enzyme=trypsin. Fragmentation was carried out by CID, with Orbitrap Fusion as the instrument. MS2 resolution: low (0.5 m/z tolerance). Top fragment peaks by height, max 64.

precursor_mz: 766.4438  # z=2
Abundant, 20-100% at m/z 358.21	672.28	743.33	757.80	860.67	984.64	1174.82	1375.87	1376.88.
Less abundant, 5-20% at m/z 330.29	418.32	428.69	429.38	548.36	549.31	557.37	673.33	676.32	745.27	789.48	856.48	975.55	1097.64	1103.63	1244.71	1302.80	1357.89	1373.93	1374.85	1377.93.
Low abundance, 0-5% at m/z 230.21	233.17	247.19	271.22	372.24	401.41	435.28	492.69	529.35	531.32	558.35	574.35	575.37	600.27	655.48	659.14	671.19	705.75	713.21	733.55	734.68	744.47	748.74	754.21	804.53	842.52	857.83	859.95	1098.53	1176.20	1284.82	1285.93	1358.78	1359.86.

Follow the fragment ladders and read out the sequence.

Neutral precursor mass: 1530.873 Da, from m/z 766.4438 at charge 2+.

y series, C-terminal end first, starting from the mass of water plus a proton (19.018):
y? 435.28: +416.26 = residues not identified by this step
y? 548.36: +113.08 = L/I
y? 676.32: +127.96 = Q
y? 789.48: +113.16 = L/I
y? 860.67: +71.19 = A
y? 975.55: +114.88 = D
y? 1103.63: +128.08 = Q
y? 1174.82: +71.19 = A
MH+ exceeds the last y ion by 357.06, corresponding to Q with the terminal +229.16

Reading the b ions from the N-terminus, with a proton (1.007) as the start:
b1 358.21: +357.20 = Q with the terminal +229.16
b2 429.38: +71.17 = A
b3 557.37: +127.99 = Q
b4 672.28: +114.91 = D
b5 743.33: +71.05 = A
b6 856.48: +113.15 = L/I
b7 984.64: +128.16 = Q
b8 1097.64: +113.00 = L/I
b9 1244.71: +147.07 = F
b10 1357.89: +113.18 = L/I
Last b ion to whole peptide (MH+, less water): 155.98 = R

The matching peptide is (+229.16)-QAQDALQLFLR; 1530.872 Da is its calculated mass. The steps do not tell L from I, so the letters chosen there are not shown by the ladders.

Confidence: 0.99
Ion assignments:
a1	330.29
b1	358.21
a2	401.41
y3-NH3	418.32
b2	429.38
y3	435.28
a3	529.35
y4-NH3	531.32
y4	548.36
b3	557.37
b3 isotope	558.35
b4-NH3	655.48
b4	672.28
b4 isotope	673.33
y5	676.32
b5	743.33
b5 isotope	744.47
precursor-H2O++	757.80
y6	789.48
y7-H2O	842.52
b6	856.48
y7	860.67
y8	975.55
b7	984.64
b8	1097.64
b8 isotope	1098.53
y9	1103.63
y10	1174.82
b9	1244.71
b10	1357.89
b10 isotope	1358.78